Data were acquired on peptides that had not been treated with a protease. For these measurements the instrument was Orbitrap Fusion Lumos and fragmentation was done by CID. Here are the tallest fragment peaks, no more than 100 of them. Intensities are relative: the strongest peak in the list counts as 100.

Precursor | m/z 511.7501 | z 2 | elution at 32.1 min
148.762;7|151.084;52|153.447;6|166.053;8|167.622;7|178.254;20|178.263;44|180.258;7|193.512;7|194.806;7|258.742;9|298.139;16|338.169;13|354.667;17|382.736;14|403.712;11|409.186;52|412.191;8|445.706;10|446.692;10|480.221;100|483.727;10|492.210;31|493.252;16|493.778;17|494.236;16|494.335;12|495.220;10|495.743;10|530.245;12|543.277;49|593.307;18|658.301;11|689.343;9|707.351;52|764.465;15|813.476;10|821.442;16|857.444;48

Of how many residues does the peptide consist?
Peptide length = 9 residues.

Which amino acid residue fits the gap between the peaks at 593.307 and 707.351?
With a residue mass of 114.043, asparagine (N) matches the gap of 114.044.

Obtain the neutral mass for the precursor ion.
From (m/z − 1.00728) × 2 we get 1021.486 Da.

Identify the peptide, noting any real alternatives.
- DTVNIASRM[Oxidation]: high, 99%

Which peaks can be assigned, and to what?
y1 +M[Oxidation]	166.053
y3 +SR	409.186
y4 +A	480.221
y5 +I	593.307
y6 +N	707.351
y7++ +V	403.712
b5	543.277
b8 +ASR	857.444
y6-H2O	689.343
b3-H2O	298.139

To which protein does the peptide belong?
Adenylate cyclase type 9 (ADCY9, O60503), residues 1189 to 1197.